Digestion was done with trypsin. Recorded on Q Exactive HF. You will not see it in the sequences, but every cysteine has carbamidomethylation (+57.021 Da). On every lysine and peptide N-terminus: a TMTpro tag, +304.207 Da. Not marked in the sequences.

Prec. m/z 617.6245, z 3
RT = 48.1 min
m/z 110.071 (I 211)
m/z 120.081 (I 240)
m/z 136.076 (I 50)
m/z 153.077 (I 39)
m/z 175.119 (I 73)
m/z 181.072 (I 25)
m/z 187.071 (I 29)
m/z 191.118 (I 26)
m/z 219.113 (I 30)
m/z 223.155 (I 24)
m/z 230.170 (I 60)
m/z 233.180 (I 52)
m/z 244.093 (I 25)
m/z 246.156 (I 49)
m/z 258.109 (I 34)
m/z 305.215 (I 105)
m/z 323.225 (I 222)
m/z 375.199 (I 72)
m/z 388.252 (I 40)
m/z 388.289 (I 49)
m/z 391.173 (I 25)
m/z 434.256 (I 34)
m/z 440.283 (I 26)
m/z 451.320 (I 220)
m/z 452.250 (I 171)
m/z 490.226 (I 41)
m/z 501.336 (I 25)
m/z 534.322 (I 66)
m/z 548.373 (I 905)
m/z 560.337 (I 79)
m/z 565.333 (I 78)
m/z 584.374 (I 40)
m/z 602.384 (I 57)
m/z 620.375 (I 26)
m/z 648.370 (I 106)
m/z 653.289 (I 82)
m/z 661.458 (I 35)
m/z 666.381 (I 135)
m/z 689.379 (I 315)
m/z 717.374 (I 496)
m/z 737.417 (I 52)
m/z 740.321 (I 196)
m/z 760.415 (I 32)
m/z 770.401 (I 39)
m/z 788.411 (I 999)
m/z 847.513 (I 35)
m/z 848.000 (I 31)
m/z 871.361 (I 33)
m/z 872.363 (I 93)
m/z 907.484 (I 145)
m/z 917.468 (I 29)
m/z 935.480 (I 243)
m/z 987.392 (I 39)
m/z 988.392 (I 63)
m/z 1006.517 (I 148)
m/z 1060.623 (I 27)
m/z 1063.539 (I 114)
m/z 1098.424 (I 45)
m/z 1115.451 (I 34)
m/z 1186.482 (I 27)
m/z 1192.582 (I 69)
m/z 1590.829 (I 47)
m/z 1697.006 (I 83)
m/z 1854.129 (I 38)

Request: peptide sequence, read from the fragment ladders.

Precursor at m/z 617.6245 and 3+, hence neutral mass 1849.852 Da.

y series, C-terminal end first, starting from the mass of water plus a proton (19.018):
y1 175.119: +156.101 = R
y2 246.156: +71.037 = A
y3 375.199: +129.043 = E
y4 490.226: +115.027 = D
y5 653.289: +163.063 = Y
y6 740.321: +87.032 = S
y7 871.361: +131.040 = M
Gap between the last y ion and the whole peptide (MH+): 979.50 = a stretch of undetermined residues

The b ions, taken from the N-terminus, build up from a proton (1.007):
b1 452.250: +451.243 = M(+15.99) with the terminal +304.21
b2 565.333: +113.083 = L/I
b3 666.381: +101.048 = T
b4 737.417: +71.036 = A

Joining the ladders at b 737.417 and y 871.361: 243.09 = tentatively D + Q, or E + N, or G + W, order unknown

Result: M[Oxidation]LTA<243.09>MSYDEAR, incomplete where a mass is shown. L stands for leucine or isoleucine, which have the same mass.

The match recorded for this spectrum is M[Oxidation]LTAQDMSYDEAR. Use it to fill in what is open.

243.09 Da is QD, whose residues add up to 243.086.
Total: 1849.851 Da calculated, 1849.852 Da from the precursor.

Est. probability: 0.99
Fragment matches: 136.076 = immonium Y, 175.119 = y1, 246.156 = y2, 305.215 = cleaved tag, 375.199 = y3, 452.250 = b1, 490.226 = y4, 501.336 = b2-CH4SO, 565.333 = b2, 602.384 = b3-CH4SO, 648.370 = b3-H2O, 653.289 = y5, 666.381 = b3, 737.417 = b4, 740.321 = y6, 871.361 = y7